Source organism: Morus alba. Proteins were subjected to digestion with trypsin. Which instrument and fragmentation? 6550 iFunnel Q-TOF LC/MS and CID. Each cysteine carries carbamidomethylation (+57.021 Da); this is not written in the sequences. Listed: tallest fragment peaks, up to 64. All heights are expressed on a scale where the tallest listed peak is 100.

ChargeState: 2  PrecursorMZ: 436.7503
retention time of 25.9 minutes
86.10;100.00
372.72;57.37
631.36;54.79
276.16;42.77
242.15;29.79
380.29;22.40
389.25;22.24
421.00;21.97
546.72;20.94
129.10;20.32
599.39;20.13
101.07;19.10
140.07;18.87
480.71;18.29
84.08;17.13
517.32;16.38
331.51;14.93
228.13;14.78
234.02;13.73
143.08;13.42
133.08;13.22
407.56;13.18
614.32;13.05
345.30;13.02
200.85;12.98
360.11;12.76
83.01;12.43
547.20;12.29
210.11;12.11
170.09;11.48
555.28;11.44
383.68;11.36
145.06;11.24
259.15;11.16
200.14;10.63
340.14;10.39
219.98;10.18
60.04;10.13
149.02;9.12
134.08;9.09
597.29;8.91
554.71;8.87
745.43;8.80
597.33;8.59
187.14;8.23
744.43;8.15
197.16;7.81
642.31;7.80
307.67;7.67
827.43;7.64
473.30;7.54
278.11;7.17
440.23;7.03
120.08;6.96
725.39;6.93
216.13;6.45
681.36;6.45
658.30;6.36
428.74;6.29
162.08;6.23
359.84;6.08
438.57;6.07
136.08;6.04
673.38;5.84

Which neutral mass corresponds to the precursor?
871.486 Da, found by subtracting 1.00728 from the m/z and multiplying the difference by 2.

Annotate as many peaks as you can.
- y2 +TR, 276.16
- y3 +L, 389.25
- y4 +Q, 517.32
- y4^2, 259.15
- y5 +N, 631.36
- b3 +AAV, 242.15
- b6 +NQL, 597.33
- y5-NH3, 614.32
- y5-NH3^2, 307.67
- b7-NH3, 681.36
- immonium L/I, 86.10
- immonium Q, 101.07

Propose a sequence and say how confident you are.
AAVNQLTR 0.90

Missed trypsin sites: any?
Missed cleavages: none.